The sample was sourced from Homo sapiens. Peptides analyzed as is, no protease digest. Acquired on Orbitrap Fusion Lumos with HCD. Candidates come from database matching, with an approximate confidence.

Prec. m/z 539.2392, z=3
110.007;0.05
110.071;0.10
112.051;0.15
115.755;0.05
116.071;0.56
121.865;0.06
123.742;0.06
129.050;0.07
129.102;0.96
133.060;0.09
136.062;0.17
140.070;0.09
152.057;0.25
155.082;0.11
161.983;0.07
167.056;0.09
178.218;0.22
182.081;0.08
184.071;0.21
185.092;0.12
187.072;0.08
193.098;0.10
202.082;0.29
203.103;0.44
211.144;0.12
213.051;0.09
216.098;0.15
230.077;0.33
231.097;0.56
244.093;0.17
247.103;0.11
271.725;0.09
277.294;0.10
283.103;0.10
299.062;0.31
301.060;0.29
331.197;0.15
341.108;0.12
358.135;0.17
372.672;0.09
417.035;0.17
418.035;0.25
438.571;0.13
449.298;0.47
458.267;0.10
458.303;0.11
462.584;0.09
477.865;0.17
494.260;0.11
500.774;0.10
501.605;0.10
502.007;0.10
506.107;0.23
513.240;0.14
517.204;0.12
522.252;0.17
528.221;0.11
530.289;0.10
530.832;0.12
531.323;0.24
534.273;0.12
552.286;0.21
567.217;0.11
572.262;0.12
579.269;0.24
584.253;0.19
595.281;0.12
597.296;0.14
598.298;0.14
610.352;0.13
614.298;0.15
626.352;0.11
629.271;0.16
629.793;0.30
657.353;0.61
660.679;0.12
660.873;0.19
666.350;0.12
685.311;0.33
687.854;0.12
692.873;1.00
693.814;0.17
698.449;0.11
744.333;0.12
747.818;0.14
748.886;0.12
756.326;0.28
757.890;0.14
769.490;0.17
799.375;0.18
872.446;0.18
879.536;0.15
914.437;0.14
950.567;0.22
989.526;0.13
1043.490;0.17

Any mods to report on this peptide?
Yes, namely oxidation on M9.

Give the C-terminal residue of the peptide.
Proline, i.e. P.

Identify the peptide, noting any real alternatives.
NDQTNEGIM(ox)HESKP
Match confidence: 99%

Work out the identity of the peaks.
y_1+ at 116.071 | y_3+ at 331.197 | y_5+ at 597.296 | y_6+ at 744.333 | y_6++ at 372.672 | y_8+ at 914.437 | y_9+ at 1043.490 | y_9++ at 522.252 | y_10++ at 579.269 | y_11++ at 629.793 | y_12++ at 693.814 | b_2+ at 230.077 | b_3+ at 358.135 | y_9-H2O++ at 513.240 | y_12-NH3++ at 685.311 | b_2-NH3+ at 213.051 | b_3-NH3+ at 341.108 | a_2+ at 202.082 | imm. H at 110.071